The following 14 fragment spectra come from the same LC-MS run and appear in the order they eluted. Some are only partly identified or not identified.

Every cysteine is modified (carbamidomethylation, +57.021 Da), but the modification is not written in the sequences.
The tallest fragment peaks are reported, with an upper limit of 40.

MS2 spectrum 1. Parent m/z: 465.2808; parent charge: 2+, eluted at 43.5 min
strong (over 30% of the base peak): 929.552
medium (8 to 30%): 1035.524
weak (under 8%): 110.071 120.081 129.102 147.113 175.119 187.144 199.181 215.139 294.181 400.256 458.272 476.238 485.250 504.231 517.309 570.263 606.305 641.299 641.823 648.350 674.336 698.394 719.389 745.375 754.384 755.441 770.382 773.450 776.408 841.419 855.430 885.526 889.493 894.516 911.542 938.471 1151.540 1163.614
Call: TLTRPVSR (55%); alternatively none of these (45%)
Peak annotations:
| m/z | ion |
|---|---|
| 929.552 | precursor |
| 698.394 | y6-NH3 |
| 187.144 | a2 |
| 458.272 | y4 |
| 175.119 | y1 |
| 755.441 | b7 |
| 215.139 | b2 |

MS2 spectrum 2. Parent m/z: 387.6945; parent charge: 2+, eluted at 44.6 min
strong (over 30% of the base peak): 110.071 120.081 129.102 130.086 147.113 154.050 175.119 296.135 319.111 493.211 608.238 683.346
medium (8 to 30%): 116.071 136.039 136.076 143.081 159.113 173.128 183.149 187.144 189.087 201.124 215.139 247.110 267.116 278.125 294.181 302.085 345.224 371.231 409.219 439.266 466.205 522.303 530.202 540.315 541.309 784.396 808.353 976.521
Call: SM[Oxidation]TGHLL (75%); alternatively none of these (25%)
Peak annotations:
| m/z | ion |
|---|---|
| 110.071 | immonium H |
| 540.315 | y5 |
| 522.303 | y5-H2O |
| 466.205 | b5-CH4SO |
| 530.202 | b5 |
| 439.266 | y4 |

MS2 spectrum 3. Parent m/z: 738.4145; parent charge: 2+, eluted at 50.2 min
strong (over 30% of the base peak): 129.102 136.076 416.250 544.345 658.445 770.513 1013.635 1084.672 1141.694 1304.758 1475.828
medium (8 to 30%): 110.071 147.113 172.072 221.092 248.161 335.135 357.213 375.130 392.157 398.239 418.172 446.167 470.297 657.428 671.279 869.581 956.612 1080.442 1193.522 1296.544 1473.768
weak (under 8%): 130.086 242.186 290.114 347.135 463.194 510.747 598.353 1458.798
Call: GNYGAGSVLLKPATK (99%)
Monoisotopic mass: 1474.8144 Da
Precursor error: +0.0 ppm
Termini: one end was not made by the enzyme
Order taken from the database: G1-N2, P12-A13
Peak annotations:
| m/z | ion |
|---|---|
| 416.250 | y4 |
| 1141.694 | y12 |
| 1013.635 | y10 |
| 770.513 | y7 |
| 136.076 | immonium Y |
| 1475.828 | precursor |
| 1304.758 | y13 |
| 544.345 | y5 |
| 1084.672 | y11 |
| 129.102 | y1-H2O |
| 172.072 | b2 |
| 869.581 | y8 |
| 956.612 | y9 |
| 657.428 | y6 |
| 375.130 | b4-NH3 |
| 248.161 | y2 |
| 147.113 | y1 |
| 446.167 | b5-NH3 |
| 398.239 | y4-H2O |
| 470.297 | y9-NH3^2+ |
| 357.213 | GSVL internal |
| 335.135 | b3 |
| 392.157 | b4 |
| 221.092 | YG internal |
| 130.086 | y1-NH3 |
| 463.194 | b5 |
| 242.186 | LK internal |

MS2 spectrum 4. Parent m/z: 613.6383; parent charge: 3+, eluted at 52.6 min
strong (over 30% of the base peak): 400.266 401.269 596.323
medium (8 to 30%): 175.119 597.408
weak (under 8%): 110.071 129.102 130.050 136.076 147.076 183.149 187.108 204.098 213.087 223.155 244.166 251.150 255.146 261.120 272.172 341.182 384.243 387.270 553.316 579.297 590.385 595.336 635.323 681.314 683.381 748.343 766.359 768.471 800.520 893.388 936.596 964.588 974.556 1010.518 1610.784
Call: EVGRPCPDCGNPLVIR (90%)
Monoisotopic mass: 1837.8927 Da
Precursor error: +0.2 ppm
Termini: one end was not made by the enzyme
Order taken from the database: E1-V2, G3-C9, G10-N11, P12-L13, V14-I15
Peak annotations:
| m/z | ion |
|---|---|
| 597.408 | y5 |
| 175.119 | y1 |
| 1610.784 | y14 |
| 387.270 | y3 |
| 681.314 | b6-H2O |
| 768.471 | y7 |
| 893.388 | b8-H2O |

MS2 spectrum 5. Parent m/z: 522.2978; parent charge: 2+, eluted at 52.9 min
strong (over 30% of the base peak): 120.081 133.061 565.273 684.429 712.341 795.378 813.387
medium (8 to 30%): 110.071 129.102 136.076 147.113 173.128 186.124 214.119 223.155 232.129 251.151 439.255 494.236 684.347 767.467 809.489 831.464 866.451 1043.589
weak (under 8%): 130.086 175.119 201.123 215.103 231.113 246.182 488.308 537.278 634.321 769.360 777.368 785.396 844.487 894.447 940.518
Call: SFHVIAEIK (45%); alternatively none of these (55%)
Peak annotations:
| m/z | ion |
|---|---|
| 120.081 | immonium F |
| 1043.589 | precursor |
| 110.071 | immonium H |
| 129.102 | y1-H2O |
| 147.113 | y1 |
| 809.489 | y7 |
| 130.086 | y1-NH3 |

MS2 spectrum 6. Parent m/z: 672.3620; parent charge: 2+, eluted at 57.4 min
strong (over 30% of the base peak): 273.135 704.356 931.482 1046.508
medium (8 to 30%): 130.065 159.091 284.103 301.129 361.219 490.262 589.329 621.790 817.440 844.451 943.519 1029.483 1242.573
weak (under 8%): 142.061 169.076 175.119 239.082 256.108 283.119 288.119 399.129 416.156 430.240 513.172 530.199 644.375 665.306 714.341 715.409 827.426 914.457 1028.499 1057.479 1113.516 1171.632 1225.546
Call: TADLVEATLGPTR (90%)
Monoisotopic mass: 1342.7092 Da
Precursor error: +0.2 ppm
Termini: one end was not made by the enzyme
Order taken from the database: T1-A2, T8-L9, G10-T12
Peak annotations:
| m/z | ion |
|---|---|
| 844.451 | y8 |
| 943.519 | y9 |
| 288.119 | b3 |
| 175.119 | y1 |
| 715.409 | y7 |
| 1171.632 | y11 |
| 827.426 | y8-NH3 |
| 430.240 | y4 |
| 644.375 | y6 |

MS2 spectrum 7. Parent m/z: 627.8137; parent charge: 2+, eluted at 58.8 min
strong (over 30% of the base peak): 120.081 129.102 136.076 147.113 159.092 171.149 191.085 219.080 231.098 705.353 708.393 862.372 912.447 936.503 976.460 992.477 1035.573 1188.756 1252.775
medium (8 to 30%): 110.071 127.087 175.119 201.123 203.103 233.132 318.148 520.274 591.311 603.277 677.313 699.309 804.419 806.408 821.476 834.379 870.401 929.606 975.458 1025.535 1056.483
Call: VVWSGDAVFM[Oxidation]K (75%); alternatively none of these (25%)
Peak annotations:
| m/z | ion |
|---|---|
| 992.477 | y9-CH4SO |
| 159.092 | immonium W |
| 147.113 | y1 |
| 171.149 | a2 |
| 129.102 | y1-H2O |
| 120.081 | immonium F |
| 870.401 | y8 |
| 806.408 | y8-CH4SO |
| 1056.483 | y9 |

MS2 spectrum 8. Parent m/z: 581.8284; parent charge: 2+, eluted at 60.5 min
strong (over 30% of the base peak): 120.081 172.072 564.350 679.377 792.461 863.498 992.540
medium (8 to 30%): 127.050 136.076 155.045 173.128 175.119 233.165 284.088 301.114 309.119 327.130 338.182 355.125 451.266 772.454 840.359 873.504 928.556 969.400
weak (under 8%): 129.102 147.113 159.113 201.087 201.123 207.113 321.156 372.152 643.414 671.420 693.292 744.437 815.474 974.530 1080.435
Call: AAFTELVNVAK (80%); alternatively none of these (20%)
Peak annotations:
| m/z | ion |
|---|---|
| 120.081 | immonium F |
| 873.504 | y8 |
| 772.454 | y7 |
| 129.102 | y1-H2O |
| 201.123 | y2-NH3 |
| 643.414 | y6 |
| 147.113 | y1 |

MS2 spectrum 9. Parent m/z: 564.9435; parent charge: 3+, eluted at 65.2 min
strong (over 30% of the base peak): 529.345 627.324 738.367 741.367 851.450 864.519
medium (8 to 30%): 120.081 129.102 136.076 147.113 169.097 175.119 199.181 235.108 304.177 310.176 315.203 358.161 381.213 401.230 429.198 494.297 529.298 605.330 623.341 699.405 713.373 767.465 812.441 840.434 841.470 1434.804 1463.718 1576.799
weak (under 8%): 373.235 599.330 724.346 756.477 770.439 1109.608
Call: EAYEDMIAAGIVDPAK (90%)
Monoisotopic mass: 1691.8076 Da
Precursor error: +0.6 ppm
Termini: one end was not made by the enzyme
Order taken from the database: E1-I7, G10-I11, V12-D13, P14-A15
Peak annotations:
| m/z | ion |
|---|---|
| 136.076 | immonium Y |
| 129.102 | y1-H2O |
| 315.203 | y3 |
| 147.113 | y1 |
| 699.405 | y7 |
| 841.470 | y9 |
| 529.298 | y5 |
| 770.439 | y8 |

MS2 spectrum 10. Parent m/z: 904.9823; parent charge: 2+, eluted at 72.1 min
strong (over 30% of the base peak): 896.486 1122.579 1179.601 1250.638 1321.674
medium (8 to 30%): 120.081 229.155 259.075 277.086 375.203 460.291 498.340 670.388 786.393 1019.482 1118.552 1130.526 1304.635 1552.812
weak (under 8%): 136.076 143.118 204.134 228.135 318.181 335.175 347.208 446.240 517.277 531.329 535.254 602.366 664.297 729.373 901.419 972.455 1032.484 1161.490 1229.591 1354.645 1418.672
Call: GLFGIAAGPEPEGDRIPL (99%)
Monoisotopic mass: 1807.9468 Da
Precursor error: +1.8 ppm
Termini: one end was not made by the enzyme
Order taken from the database: G1-F3, P9-E10, P11-E12, G13-D14, R15-I16, P17-L18
Peak annotations:
| m/z | ion |
|---|---|
| 1179.601 | y11 |
| 1321.674 | y13 |
| 1250.638 | y12 |
| 1122.579 | y10 |
| 896.486 | y8 |
| 375.203 | b4 |
| 120.081 | immonium F |
| 229.155 | y2 |
| 670.388 | y6 |
| 498.340 | y4 |
| 318.181 | b3 |
| 347.208 | a4 |
| 143.118 | a2 |

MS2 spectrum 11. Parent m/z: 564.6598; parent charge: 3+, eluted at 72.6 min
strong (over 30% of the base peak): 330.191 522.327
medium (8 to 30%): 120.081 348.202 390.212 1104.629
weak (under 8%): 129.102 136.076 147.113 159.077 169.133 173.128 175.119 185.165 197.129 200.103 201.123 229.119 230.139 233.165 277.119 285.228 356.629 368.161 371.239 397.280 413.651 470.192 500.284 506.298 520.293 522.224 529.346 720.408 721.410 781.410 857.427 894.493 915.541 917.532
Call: LFEVVPLLTEEFKK (75%); alternatively none of these (25%)
Peak annotations:
| m/z | ion |
|---|---|
| 1104.629 | y9 |
| 120.081 | immonium F |
| 129.102 | y1-H2O |
| 233.165 | a2 |
| 894.493 | y7 |
| 781.410 | y6 |
| 147.113 | y1 |

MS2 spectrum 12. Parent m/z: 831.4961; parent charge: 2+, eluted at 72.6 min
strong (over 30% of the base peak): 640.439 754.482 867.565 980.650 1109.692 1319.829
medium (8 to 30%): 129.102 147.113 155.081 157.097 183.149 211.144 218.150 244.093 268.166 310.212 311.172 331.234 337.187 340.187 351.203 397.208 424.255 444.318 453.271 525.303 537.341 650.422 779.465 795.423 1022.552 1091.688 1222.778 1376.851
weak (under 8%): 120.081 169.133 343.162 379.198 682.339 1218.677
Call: VGEGPIELINPVIIAK (50%); alternatively VGEGPLELINPVIIAK (50%)
These differ only by I and L, which have the same mass.
Peak annotations for the first candidate:
| m/z | ion |
|---|---|
| 1109.692 | y10 |
| 980.650 | y9 |
| 867.565 | y8 |
| 754.482 | y7 |
| 640.439 | y6 |
| 1319.829 | y12 |
| 331.234 | y3 |
| 183.149 | PI-CO internal |
| 1222.778 | y11 |
| 1022.552 | b10 |
| 218.150 | y2 |
| 444.318 | y4 |
| 1376.851 | y13 |
| 147.113 | y1 |
| 424.255 | INPV internal |
| 244.093 | GEG internal |
| 340.187 | PIE internal |
| 453.271 | PIEL internal |
| 397.208 | EGPI internal |
| 155.081 | GP internal |
| 157.097 | b2 |
| 795.423 | b8 |
| 129.102 | a2 |
| 211.144 | PI internal |
| 311.172 | NPV internal |
| 268.166 | GPI internal |
| 1091.688 | y10-H2O |
| 310.212 | PVI internal |
| 682.339 | b7 |
| 343.162 | b4 |
| 1218.677 | b12 |

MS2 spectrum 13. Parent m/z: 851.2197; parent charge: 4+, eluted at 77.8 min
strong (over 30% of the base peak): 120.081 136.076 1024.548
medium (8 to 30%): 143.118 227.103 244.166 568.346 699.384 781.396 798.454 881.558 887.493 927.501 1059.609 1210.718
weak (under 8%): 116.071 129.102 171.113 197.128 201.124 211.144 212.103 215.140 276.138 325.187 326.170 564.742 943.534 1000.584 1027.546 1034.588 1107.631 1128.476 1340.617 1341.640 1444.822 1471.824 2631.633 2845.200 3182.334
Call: GLLTGMGIVLKKMLGPNITEFYPEVMPNLPK as its M+1 isotope (90%)
Monoisotopic mass: 3399.8372 Da
Order taken from the database: G1-L2, L3-M6, G7-F21, P27-L29, P30-K31
Peak annotations:
| m/z | ion |
|---|---|
| 1024.548 | y9 |
| 136.076 | immonium Y |
| 120.081 | immonium F |
| 568.346 | y5 |
| 798.454 | y7 |
| 227.103 | PE internal |
| 244.166 | y2 |
| 699.384 | y6 |
| 143.118 | a2 |
| 927.501 | y8 |
| 171.113 | b2 |
| 325.187 | PNI internal |
| 129.102 | y1-H2O |
| 1107.631 | b21^2+ |
| 211.144 | LP internal |
| 215.140 | LT internal |
| 197.128 | LT-H2O internal |
| 943.534 | y25^3+ |
| 326.170 | PEV internal |
| 212.103 | PN internal |

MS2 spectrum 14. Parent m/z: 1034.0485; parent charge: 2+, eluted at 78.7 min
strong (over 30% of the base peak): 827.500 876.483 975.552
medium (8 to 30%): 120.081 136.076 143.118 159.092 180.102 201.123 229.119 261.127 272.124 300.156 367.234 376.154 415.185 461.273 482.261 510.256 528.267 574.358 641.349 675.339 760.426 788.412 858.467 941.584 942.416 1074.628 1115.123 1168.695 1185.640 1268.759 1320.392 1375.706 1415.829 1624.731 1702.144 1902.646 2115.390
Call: IM[Oxidation]DFGAFVEVIPGVLGLSGK as its M+2 isotope (85%); alternatively none of these (15%)
Monoisotopic mass: 2064.0966 Da
Order taken from the database: I1-M2, F4-V8, E9-I11, P12-V14, G16-K20
Peak annotations:
| m/z | ion |
|---|---|
| 827.500 | y9 |
| 120.081 | immonium F |
| 1168.695 | y12 |
| 461.273 | y5 |
| 376.154 | b3 |
| 574.358 | y6 |
| 261.127 | b2 |
| 367.234 | VIPG internal |

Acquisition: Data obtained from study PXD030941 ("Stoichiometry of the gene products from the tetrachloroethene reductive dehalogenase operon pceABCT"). Sonication lysis, ultracentrifugation into soluble and membrane fractions, RapiGest, reduction/alkylation, Trypsin/LysC digestion, C18 stage tip; nanoLC C18 150 min gradient on Orbitrap Exploris 480, DDA top10 HCD. Peptides were generated by digestion with trypsin. The spectra were recorded on Orbitrap Exploris 480.